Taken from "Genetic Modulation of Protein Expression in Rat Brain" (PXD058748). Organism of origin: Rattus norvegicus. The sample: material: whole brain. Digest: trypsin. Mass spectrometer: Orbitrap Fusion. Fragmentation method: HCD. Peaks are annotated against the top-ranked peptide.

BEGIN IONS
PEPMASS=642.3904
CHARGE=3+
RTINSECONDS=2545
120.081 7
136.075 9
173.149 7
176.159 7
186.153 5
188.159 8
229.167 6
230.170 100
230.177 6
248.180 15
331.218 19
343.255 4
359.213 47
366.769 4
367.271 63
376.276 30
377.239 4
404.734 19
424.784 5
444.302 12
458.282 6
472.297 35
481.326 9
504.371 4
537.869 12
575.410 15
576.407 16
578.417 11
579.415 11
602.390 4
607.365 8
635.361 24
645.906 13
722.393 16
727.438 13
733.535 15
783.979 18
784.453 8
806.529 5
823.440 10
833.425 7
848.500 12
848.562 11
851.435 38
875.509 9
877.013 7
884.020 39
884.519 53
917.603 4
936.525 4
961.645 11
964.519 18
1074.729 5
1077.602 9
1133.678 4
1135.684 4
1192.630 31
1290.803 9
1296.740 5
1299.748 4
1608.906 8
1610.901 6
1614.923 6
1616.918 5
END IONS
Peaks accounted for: y1 = 376.276; y2 = 733.535; y2 2+ = 367.271; y3 = 848.562; y3 2+ = 424.784; y4 = 961.645; y4 2+ = 481.326; y5 = 1074.729; y5 2+ = 537.869; y6 2+ = 602.390; y7 = 1290.803; y7 2+ = 645.906; y8 2+ = 727.438; y9 2+ = 783.979; b1 = 359.213; b2 = 472.297; b3 = 635.361; b4 = 722.393; b5 = 851.435; b6 = 964.519; b7 = 1077.602; b8 = 1192.630; b5-H2O = 833.425; a1 = 331.218; a2 = 444.302; a3 = 607.365; a5 = 823.440; a6 = 936.525; immonium Y = 136.075; tag ion = 230.170
Potential peptides:
1. [+229.1629]-ELYSEILDK[+229.1629]K[+229.1629] (99%)
Modifications: a TMT 6/10/11-plex tag on the N-terminus, a TMT 6/10/11-plex tag on K9 and a TMT 6/10/11-plex tag on K10; Formula: C80[13C]12H152N15[15N]3O25; Share of listed intensity explained: 64%; Cleavages seen: 9 of 9; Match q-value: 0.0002; Protein match: Large ribosomal subunit protein bL28m (Mrpl28, A0A8I6AFT9); Protein positions: 113-122; Organism: Rattus norvegicus; Order not fixed by the main ion series: none